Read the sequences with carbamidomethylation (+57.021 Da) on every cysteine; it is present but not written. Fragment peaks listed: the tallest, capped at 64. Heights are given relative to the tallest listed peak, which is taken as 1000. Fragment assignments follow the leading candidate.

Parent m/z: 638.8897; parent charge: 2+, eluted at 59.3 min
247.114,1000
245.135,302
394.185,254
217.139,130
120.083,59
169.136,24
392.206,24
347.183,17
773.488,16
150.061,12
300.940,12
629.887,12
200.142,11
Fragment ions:
773.488,y7
200.142,a2
Ranking:
1) QVYIIETLIGK 60%

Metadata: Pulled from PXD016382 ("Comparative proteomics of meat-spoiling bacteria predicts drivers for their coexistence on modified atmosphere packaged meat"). Conditions of this sample: material: bacterial cells; medium: meat simulation medium; time: exponential growth phase. The protease used was trypsin. Instrument = Q Exactive HF-X; fragmentation = HCD.